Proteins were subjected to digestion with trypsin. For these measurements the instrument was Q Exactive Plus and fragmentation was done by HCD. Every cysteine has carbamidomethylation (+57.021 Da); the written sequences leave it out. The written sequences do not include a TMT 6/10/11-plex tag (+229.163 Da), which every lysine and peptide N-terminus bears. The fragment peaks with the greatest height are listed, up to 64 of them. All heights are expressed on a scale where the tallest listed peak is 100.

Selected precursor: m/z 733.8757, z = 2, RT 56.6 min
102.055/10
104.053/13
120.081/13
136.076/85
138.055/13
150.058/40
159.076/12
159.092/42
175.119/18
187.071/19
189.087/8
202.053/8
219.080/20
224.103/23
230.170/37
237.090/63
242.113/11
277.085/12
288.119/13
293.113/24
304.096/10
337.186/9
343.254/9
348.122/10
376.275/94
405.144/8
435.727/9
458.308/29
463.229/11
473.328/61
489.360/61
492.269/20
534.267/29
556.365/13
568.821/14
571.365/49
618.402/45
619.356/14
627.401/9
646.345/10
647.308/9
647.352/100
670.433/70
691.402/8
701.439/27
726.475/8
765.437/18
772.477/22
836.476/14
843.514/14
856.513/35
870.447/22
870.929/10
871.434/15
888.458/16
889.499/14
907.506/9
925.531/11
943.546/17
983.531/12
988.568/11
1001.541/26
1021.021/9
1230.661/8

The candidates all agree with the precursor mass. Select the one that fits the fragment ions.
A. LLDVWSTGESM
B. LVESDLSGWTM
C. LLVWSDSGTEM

Best fit: A
Count the b and y ions that match: 8 for A, 3 for B and 3 for C.

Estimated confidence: 99%
Marked peaks: b4 (670.43), y2 (237.09), b3 (571.37), imm W (159.09), y1 (150.06), tag ion (230.17), b5 (856.51), y2-H2O (219.08), b6 (943.55), internal TGE (288.12), imm M (104.05), b6-H2O (925.53), imm E (102.06), y3-H2O (348.12), b1 (343.25), b9 (1230.66), y4-H2O (405.14)